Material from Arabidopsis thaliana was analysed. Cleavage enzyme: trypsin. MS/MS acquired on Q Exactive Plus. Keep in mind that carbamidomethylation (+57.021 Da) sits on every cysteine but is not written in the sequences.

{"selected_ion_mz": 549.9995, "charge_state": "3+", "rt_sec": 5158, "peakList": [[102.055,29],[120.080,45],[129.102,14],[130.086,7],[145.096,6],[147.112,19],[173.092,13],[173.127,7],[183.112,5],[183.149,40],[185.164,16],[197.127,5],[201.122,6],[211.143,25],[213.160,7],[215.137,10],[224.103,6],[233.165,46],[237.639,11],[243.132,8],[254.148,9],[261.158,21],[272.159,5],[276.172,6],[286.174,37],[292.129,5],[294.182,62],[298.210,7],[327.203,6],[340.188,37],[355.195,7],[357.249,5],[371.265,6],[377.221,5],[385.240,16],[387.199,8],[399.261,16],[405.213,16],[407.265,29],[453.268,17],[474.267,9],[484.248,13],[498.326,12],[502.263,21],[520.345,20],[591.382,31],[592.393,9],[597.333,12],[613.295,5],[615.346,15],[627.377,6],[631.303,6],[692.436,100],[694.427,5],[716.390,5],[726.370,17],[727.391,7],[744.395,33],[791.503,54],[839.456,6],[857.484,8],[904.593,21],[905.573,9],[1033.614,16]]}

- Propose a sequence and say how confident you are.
  LFGSPIEIVTALIFK, probability 0.99

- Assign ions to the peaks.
  - 102.055: imm. E
- 120.080: imm. F
- 129.102: y1-18
- 130.086: y1-17
- 145.096: int(TA-28)
- 147.112: y1
- 173.092: int(TA)
- 173.127: int(VT-28)
- 183.112: int(VT-18)
- 183.149: int(PI-28)
- 185.164: int(IV-28)
- 201.122: int(VT)
- 211.143: int(PI)
- 213.160: int(IV)
- 215.137: int(IE-28)
- 233.165: a2
- 243.132: int(IE)
- 254.148: int(VTA-18)
- 261.158: b2
- 272.159: int(VTA)
- 276.172: y2-18
- 286.174: int(TAL)
- 292.129: int(FGS)
- 294.182: y2
- 298.210: int(ALI)
- 340.188: int(PIE)
- 355.195: int(GSPI)
- 387.199: b4-18
- 399.261: int(TALI)
- 405.213: b4
- 407.265: y3
- 453.268: int(PIEI)
- 474.267: a5
- 484.248: b5-18
- 502.263: b5
- 520.345: y4
- 591.382: y5
- 597.333: b6-18
- 615.346: b6
- 692.436: y6
- 694.427: y13(2+)
- 726.370: b7-18
- 744.395: b7
- 791.503: y7
- 839.456: b8-18
- 857.484: b8
- 904.593: y8
- 1033.614: y9